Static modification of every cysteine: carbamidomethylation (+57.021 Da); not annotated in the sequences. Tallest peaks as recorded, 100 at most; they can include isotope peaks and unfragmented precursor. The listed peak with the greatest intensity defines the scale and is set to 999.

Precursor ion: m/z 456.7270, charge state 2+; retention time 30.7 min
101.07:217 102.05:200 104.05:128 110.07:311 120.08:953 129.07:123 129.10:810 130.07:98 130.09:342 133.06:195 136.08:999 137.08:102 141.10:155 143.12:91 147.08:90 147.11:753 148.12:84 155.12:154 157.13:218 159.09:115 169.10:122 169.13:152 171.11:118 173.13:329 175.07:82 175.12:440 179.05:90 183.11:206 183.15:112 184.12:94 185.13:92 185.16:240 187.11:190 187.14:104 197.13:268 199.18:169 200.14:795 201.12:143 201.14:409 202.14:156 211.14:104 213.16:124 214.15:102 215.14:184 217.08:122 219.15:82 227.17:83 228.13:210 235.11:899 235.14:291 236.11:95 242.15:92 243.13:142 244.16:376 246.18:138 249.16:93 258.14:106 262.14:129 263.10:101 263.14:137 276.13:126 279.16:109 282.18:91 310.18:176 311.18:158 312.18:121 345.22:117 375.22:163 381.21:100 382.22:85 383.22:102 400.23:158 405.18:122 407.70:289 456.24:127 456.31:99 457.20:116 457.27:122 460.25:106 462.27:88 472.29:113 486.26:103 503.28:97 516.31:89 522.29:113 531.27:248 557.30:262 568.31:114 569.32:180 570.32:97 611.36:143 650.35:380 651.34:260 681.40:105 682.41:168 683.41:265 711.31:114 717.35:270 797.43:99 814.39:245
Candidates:
1) DFFQEVK (confidence 0.99)
Formula: C43H61N9O13 | Mass error: +0.6 ppm | Explained intensity: 27% | Bonds covered: 5 of 6 | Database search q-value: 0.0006 | Organism: Homo sapiens | Observed mass: 911.439 Da
Peak labels: {"120.08": "imm. F", "235.11": "a_2", "129.10": "y_1-H2O", "147.11": "y_1", "650.35": "y_5", "130.09": "y_1-NH3", "101.07": "imm. Q", "102.05": "imm. E", "375.22": "y_3", "246.18": "y_2", "405.18": "internal FQE", "486.26": "y_4-NH3", "263.10": "b_2", "503.28": "y_4", "236.11": "a_2 13C", "148.12": "y_1 13C"}

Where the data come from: The sample was sourced from Homo sapiens. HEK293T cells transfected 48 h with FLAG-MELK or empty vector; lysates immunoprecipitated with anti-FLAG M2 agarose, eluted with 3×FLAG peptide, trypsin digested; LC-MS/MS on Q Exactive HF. The sample: strain: HEK293T; material: cell lysate; extract: anti-FLAG immunoprecipitate, 3×FLAG peptide eluate; time: 48 h after transfection. The enzyme used for digestion was trypsin. The instrument in this experiment was Q Exactive HF; ions were fragmented by HCD.